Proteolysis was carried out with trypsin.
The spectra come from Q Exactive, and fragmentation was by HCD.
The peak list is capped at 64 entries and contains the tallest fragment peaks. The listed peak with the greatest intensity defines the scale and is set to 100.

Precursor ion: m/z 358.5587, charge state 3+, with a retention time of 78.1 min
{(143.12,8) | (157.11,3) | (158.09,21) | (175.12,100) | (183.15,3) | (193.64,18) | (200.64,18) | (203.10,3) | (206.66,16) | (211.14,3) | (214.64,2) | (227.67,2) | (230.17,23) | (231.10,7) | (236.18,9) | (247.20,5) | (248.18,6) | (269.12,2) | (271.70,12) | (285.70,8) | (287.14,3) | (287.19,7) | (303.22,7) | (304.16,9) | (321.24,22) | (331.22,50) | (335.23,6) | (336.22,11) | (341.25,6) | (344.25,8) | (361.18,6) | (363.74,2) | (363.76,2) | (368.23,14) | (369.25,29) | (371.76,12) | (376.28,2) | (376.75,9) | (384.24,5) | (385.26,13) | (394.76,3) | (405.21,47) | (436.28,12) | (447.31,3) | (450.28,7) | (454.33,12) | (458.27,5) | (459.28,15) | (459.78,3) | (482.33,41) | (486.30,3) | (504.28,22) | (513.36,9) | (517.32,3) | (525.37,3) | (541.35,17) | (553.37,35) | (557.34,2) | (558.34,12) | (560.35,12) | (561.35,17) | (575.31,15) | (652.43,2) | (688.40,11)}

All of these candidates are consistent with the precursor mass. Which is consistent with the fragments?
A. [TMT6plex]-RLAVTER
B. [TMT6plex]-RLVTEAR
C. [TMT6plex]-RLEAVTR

A, i.e. [TMT6plex]-RLAVTER. Matched b and y ions by option: 10 for A, 5 for B and 5 for C.

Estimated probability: 0.99
Marked peaks: 157.11: y1-H2O | 158.09: y1-NH3 | 175.12: y1 | 193.64: b1++ | 203.10: internal TE-CO | 230.17: cleaved tag | 231.10: internal TE | 285.70: b3++ | 287.14: y2-NH3 | 304.16: y2 | 335.23: b4++ | 376.75: b5-H2O++ | 405.21: y3 | 450.28: b6++ | 482.33: b2-NH3 | 504.28: y4 | 553.37: b3-NH3 | 575.31: y5 | 652.43: b4-NH3 | 688.40: y6